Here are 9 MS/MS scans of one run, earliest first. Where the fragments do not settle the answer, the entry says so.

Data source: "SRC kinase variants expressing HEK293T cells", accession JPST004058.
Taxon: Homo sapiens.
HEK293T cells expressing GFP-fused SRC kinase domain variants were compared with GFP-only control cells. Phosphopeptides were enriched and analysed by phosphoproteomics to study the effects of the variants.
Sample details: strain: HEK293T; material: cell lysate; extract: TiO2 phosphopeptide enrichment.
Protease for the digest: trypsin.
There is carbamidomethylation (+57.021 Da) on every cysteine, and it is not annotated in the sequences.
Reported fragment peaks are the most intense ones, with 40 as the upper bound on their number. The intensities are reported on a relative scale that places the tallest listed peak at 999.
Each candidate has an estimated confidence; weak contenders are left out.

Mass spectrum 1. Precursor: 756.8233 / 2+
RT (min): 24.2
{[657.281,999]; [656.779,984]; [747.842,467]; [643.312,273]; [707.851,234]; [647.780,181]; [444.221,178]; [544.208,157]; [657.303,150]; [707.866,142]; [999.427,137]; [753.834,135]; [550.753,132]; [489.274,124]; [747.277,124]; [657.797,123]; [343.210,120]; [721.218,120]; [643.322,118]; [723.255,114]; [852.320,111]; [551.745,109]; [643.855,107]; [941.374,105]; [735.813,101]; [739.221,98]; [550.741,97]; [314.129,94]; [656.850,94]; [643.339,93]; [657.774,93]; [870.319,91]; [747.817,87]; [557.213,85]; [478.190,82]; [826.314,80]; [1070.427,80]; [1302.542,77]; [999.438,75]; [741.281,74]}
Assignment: EAPDTY(ph)LAQGPDR - very strong, 99%
Ion assignments:
{[657.281,999] y11²⁺ isotope; [656.779,984] y11²⁺; [747.842,467] ?; [643.312,273] y6; [707.851,234] ?; [647.780,181] y11-H2O²⁺; [444.221,178] y4; [544.208,157] ?; [657.303,150] ?; [707.866,142] ?; [999.427,137] y8; [753.834,135] ?; [550.753,132] ?; [489.274,124] ?; [747.277,124] ?; [657.797,123] ?; [343.210,120] ?; [721.218,120] ?; [643.322,118] ?; [723.255,114] ?; [852.320,111] b7-H2O; [551.745,109] ?; [643.855,107] ?; [941.374,105] b8; [735.813,101] ?; [739.221,98] b6-H2O; [550.741,97] y9²⁺; [314.129,94] ?; [656.850,94] ?; [643.339,93] ?; [657.774,93] ?; [870.319,91] b7; [747.817,87] precursor-H2O²⁺; [557.213,85] ?; [478.190,82] ?; [826.314,80] ?; [1070.427,80] ?; [1302.542,77] ?; [999.438,75] ?; [741.281,74] internal PDTY(ph)LA}

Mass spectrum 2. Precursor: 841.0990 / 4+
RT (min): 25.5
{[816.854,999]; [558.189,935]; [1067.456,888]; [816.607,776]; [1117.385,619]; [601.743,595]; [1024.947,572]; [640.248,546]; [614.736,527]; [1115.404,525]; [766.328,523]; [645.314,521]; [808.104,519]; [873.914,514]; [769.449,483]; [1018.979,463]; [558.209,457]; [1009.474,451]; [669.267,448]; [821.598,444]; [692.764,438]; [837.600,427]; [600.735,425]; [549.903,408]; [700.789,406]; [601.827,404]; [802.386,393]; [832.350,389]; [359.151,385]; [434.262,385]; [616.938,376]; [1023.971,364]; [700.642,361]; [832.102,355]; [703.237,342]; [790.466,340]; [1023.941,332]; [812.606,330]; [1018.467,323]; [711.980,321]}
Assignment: DSTSQHDDDNISTTS(ph)GFS(ph)SRASDKDITVSK - very weak, 10%; else DSTSQHDDDNISTTSGFS(ph)S(ph)RASDKDITVSK - very weak, 10%; else DSTSQHDDDNISTTSGFS(ph)SRAS(ph)DKDITVSK - very weak, 10%; else DSTSQHDDDNISTTS(ph)GFSS(ph)RASDKDITVSK - very weak, 10%
Localization is not certain.
Ion assignments for the leading candidate:
{[816.854,999] precursor-H3PO4⁴⁺ isotope; [558.189,935] b10²⁺; [1067.456,888] y19²⁺; [816.607,776] precursor-H3PO4⁴⁺; [1117.385,619] ?; [601.743,595] ?; [1024.947,572] ?; [640.248,546] ?; [614.736,527] b11²⁺; [1115.404,525] b10; [766.328,523] ?; [645.314,521] ?; [808.104,519] ?; [873.914,514] y16-H3PO4²⁺; [769.449,483] ?; [1018.979,463] ?; [558.209,457] internal FS(ph)SR; [1009.474,451] ?; [669.267,448] ?; [821.598,444] ?; [692.764,438] ?; [837.600,427] ?; [600.735,425] ?; [549.903,408] ?; [700.789,406] ?; [601.827,404] y11-NH3²⁺; [802.386,393] y14-NH3²⁺; [832.350,389] ?; [359.151,385] ?; [434.262,385] y4; [616.938,376] ?; [1023.971,364] ?; [700.642,361] ?; [832.102,355] ?; [703.237,342] ?; [790.466,340] y7; [1023.941,332] y18²⁺; [812.606,330] ?; [1018.467,323] y19-H3PO4²⁺; [711.980,321] y19³⁺}

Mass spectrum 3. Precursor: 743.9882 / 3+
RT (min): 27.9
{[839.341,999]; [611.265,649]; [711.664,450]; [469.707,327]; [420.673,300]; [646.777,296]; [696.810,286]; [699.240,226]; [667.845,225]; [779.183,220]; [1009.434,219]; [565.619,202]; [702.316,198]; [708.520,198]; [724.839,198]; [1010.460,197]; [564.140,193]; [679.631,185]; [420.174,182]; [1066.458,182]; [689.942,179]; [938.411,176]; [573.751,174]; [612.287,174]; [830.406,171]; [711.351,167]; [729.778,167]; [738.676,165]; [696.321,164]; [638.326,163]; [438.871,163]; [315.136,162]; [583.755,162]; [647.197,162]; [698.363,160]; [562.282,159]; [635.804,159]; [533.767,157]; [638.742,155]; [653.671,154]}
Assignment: SAAS(ph)REDLVGPEVGAS(ph)PQSGR - very weak, 35%; else S(ph)AASREDLVGPEVGAS(ph)PQSGR - very weak, 35%; else S(ph)AASREDLVGPEVGASPQS(ph)GR - very weak, 10%; else SAAS(ph)REDLVGPEVGASPQS(ph)GR - very weak, 10%
Localization is not certain.
Ion assignments for the leading candidate:
{[839.341,999] y8; [611.265,649] y12²⁺; [711.664,450] ?; [469.707,327] y9²⁺; [420.673,300] ?; [646.777,296] b12²⁺; [696.810,286] ?; [699.240,226] ?; [667.845,225] ?; [779.183,220] ?; [1009.434,219] b9; [565.619,202] ?; [702.316,198] ?; [708.520,198] ?; [724.839,198] ?; [1010.460,197] ?; [564.140,193] ?; [679.631,185] ?; [420.174,182] y8²⁺; [1066.458,182] b10; [689.942,179] ?; [938.411,176] y9; [573.751,174] b11-NH3²⁺; [612.287,174] ?; [830.406,171] ?; [711.351,167] b15-H3PO4²⁺; [729.778,167] ?; [738.676,165] ?; [696.321,164] b13²⁺; [638.326,163] ?; [438.871,163] ?; [315.136,162] ?; [583.755,162] ?; [647.197,162] ?; [698.363,160] ?; [562.282,159] y12-H3PO4²⁺; [635.804,159] ?; [533.767,157] y11-H3PO4²⁺; [638.742,155] ?; [653.671,154] ?}

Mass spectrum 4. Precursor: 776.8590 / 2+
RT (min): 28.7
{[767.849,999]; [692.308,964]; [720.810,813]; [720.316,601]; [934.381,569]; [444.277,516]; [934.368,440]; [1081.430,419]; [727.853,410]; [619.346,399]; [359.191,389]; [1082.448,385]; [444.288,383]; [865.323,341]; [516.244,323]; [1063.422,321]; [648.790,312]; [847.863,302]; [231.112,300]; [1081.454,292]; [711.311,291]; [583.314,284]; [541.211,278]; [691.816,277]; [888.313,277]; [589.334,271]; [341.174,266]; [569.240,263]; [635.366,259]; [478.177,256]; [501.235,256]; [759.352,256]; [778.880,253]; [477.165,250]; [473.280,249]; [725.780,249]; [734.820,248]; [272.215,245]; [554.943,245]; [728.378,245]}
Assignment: IGSTIFGERDY(ph)SK - very strong, 98%
Ion assignments:
{[767.849,999] precursor-H2O²⁺; [692.308,964] ?; [720.810,813] ?; [720.316,601] y12²⁺; [934.381,569] ?; [444.277,516] ?; [934.368,440] y7; [1081.430,419] y8; [727.853,410] precursor-H3PO4²⁺; [619.346,399] b6; [359.191,389] b4; [1082.448,385] ?; [444.288,383] ?; [865.323,341] ?; [516.244,323] ?; [1063.422,321] y8-H2O; [648.790,312] ?; [847.863,302] ?; [231.112,300] ?; [1081.454,292] ?; [711.311,291] y12-H2O²⁺; [583.314,284] ?; [541.211,278] y8²⁺; [691.816,277] y11²⁺; [888.313,277] ?; [589.334,271] ?; [341.174,266] ?; [569.240,263] ?; [635.366,259] ?; [478.177,256] ?; [501.235,256] ?; [759.352,256] ?; [778.880,253] ?; [477.165,250] y3; [473.280,249] ?; [725.780,249] ?; [734.820,248] ?; [272.215,245] ?; [554.943,245] ?; [728.378,245] ?}

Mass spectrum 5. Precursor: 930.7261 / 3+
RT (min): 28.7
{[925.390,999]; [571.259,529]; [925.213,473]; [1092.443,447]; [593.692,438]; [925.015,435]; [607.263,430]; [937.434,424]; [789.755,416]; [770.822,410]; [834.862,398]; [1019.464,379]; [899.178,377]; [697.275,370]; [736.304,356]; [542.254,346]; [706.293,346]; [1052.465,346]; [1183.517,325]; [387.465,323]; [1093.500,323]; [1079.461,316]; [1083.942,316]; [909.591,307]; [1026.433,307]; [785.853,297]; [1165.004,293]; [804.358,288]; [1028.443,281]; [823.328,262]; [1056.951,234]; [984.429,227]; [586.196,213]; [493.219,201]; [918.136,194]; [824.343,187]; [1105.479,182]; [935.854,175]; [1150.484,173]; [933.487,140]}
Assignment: VEHS(ph)PGPPLADAECQEGLSENSACR - strong, 90%
Ion assignments:
{[925.390,999] ?; [571.259,529] ?; [925.213,473] ?; [1092.443,447] b20²⁺; [593.692,438] ?; [925.015,435] ?; [607.263,430] y5; [937.434,424] ?; [789.755,416] ?; [770.822,410] b14²⁺; [834.862,398] ?; [1019.464,379] ?; [899.178,377] ?; [697.275,370] y12-NH3²⁺; [736.304,356] y6; [542.254,346] ?; [706.293,346] ?; [1052.465,346] y19²⁺; [1183.517,325] ?; [387.465,323] ?; [1093.500,323] ?; [1079.461,316] ?; [1083.942,316] b20-NH3²⁺; [909.591,307] ?; [1026.433,307] ?; [785.853,297] b15-H3PO4²⁺; [1165.004,293] ?; [804.358,288] ?; [1028.443,281] ?; [823.328,262] y7; [1056.951,234] ?; [984.429,227] b18²⁺; [586.196,213] ?; [493.219,201] y4; [918.136,194] ?; [824.343,187] ?; [1105.479,182] y10-NH3; [935.854,175] ?; [1150.484,173] ?; [933.487,140] ?}

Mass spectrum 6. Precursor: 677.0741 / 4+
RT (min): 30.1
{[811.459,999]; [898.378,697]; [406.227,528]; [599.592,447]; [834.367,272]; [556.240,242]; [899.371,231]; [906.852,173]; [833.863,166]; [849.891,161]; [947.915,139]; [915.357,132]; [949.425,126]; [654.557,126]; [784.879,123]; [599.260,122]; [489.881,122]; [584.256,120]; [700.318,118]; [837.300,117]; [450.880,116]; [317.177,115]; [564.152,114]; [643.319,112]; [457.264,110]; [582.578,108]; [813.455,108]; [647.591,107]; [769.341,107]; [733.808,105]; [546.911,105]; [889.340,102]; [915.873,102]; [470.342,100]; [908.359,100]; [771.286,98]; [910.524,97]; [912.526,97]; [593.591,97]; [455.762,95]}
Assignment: RKVS(ph)GDSSHTETTAEEVPEDPLLK - very weak, 20%; else RKVSGDSS(ph)HTETTAEEVPEDPLLK - very weak, 20%; else RKVSGDS(ph)SHTETTAEEVPEDPLLK - very weak, 20%; else RKVSGDSSHTETT(ph)AEEVPEDPLLK - very weak, 10%
Localization is not certain.
Ion assignments for the leading candidate:
{[811.459,999] y7; [898.378,697] b16²⁺; [406.227,528] y7²⁺; [599.592,447] ?; [834.367,272] b15²⁺ isotope; [556.240,242] b15³⁺; [899.371,231] ?; [906.852,173] ?; [833.863,166] b15²⁺; [849.891,161] ?; [947.915,139] b17²⁺; [915.357,132] ?; [949.425,126] ?; [654.557,126] ?; [784.879,123] b15-H3PO4²⁺; [599.260,122] b16³⁺; [489.881,122] ?; [584.256,120] ?; [700.318,118] ?; [837.300,117] ?; [450.880,116] ?; [317.177,115] ?; [564.152,114] ?; [643.319,112] ?; [457.264,110] ?; [582.578,108] ?; [813.455,108] ?; [647.591,107] ?; [769.341,107] b14²⁺; [733.808,105] b13²⁺; [546.911,105] ?; [889.340,102] ?; [915.873,102] ?; [470.342,100] y4; [908.359,100] ?; [771.286,98] ?; [910.524,97] y8; [912.526,97] ?; [593.591,97] ?; [455.762,95] y8²⁺}

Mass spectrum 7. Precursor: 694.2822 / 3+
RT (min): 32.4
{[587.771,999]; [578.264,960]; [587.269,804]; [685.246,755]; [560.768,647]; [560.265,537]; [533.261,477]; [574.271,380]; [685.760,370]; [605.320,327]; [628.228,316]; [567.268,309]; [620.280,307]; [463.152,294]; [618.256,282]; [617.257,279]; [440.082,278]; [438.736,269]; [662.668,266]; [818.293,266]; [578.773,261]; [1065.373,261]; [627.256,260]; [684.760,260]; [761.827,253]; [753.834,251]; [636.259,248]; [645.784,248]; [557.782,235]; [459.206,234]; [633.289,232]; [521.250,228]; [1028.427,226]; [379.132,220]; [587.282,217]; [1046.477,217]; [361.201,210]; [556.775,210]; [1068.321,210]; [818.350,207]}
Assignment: TDMDNQIVVSDY(ph)AQMDR - moderate, 80%; else TDMDNQIVVS(ph)DYAQMDR - very weak, 10%
Localization is not certain.
Ion assignments for the leading candidate:
{[587.771,999] ?; [578.264,960] ?; [587.269,804] ?; [685.246,755] ?; [560.768,647] ?; [560.265,537] ?; [533.261,477] ?; [574.271,380] ?; [685.760,370] ?; [605.320,327] ?; [628.228,316] ?; [567.268,309] ?; [620.280,307] y5; [463.152,294] b4; [618.256,282] ?; [617.257,279] ?; [440.082,278] ?; [438.736,269] ?; [662.668,266] ?; [818.293,266] ?; [578.773,261] ?; [1065.373,261] y8; [627.256,260] ?; [684.760,260] ?; [761.827,253] ?; [753.834,251] ?; [636.259,248] ?; [645.784,248] ?; [557.782,235] ?; [459.206,234] ?; [633.289,232] ?; [521.250,228] ?; [1028.427,226] ?; [379.132,220] ?; [587.282,217] ?; [1046.477,217] ?; [361.201,210] ?; [556.775,210] ?; [1068.321,210] ?; [818.350,207] b7}

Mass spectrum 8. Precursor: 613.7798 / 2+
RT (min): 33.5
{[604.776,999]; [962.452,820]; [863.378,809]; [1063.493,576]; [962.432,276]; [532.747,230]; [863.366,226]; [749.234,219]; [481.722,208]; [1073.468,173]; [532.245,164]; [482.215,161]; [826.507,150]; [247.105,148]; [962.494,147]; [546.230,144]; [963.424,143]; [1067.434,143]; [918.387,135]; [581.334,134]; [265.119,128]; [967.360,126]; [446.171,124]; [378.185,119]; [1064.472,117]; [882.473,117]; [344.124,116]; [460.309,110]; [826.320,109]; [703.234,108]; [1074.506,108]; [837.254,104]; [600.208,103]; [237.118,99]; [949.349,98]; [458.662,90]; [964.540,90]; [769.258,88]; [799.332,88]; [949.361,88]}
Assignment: YTVY(ph)CSLIK - very strong, 99%
Ion assignments:
{[604.776,999] precursor-H2O²⁺; [962.452,820] ?; [863.378,809] y6; [1063.493,576] y8; [962.432,276] y7; [532.747,230] ?; [863.366,226] ?; [749.234,219] b5-H2O; [481.722,208] y7²⁺; [1073.468,173] ?; [532.245,164] y8²⁺; [482.215,161] ?; [826.507,150] ?; [247.105,148] b2-H2O; [962.494,147] ?; [546.230,144] ?; [963.424,143] ?; [1067.434,143] ?; [918.387,135] ?; [581.334,134] ?; [265.119,128] b2; [967.360,126] b7; [446.171,124] ?; [378.185,119] ?; [1064.472,117] ?; [882.473,117] ?; [344.124,116] ?; [460.309,110] y4; [826.320,109] ?; [703.234,108] ?; [1074.506,108] ?; [837.254,104] ?; [600.208,103] ?; [237.118,99] ?; [949.349,98] b7-H2O; [458.662,90] ?; [964.540,90] ?; [769.258,88] ?; [799.332,88] ?; [949.361,88] ?}

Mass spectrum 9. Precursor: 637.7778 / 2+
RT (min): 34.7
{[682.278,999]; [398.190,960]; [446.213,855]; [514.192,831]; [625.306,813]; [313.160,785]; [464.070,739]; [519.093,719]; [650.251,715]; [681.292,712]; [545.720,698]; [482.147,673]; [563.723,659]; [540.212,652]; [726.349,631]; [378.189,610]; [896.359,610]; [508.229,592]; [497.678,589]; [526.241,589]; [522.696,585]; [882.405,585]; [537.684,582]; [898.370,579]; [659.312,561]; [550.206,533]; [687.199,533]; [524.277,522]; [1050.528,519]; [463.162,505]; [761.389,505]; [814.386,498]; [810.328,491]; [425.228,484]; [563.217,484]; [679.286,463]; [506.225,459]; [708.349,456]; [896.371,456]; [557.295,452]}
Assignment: GPHSFVTSS(ph)YL - weak, 50%; else GPHSFVTS(ph)SYL - weak, 40%; else GPHSFVTSSY(ph)L - very weak, 5%
Localization is not certain.
Ion assignments for the leading candidate:
{[682.278,999] ?; [398.190,960] b8-H2O²⁺; [446.213,855] ?; [514.192,831] ?; [625.306,813] b6; [313.160,785] b6²⁺; [464.070,739] ?; [519.093,719] ?; [650.251,715] y5; [681.292,712] ?; [545.720,698] ?; [482.147,673] ?; [563.723,659] b10-H2O²⁺ isotope; [540.212,652] ?; [726.349,631] b7; [378.189,610] ?; [896.359,610] ?; [508.229,592] b5-H2O; [497.678,589] ?; [526.241,589] b5; [522.696,585] ?; [882.405,585] b9-H3PO4; [537.684,582] ?; [898.370,579] ?; [659.312,561] ?; [550.206,533] ?; [687.199,533] ?; [524.277,522] ?; [1050.528,519] ?; [463.162,505] ?; [761.389,505] ?; [814.386,498] ?; [810.328,491] ?; [425.228,484] ?; [563.217,484] b10-H2O²⁺; [679.286,463] ?; [506.225,459] ?; [708.349,456] b7-H2O; [896.371,456] y7; [557.295,452] ?}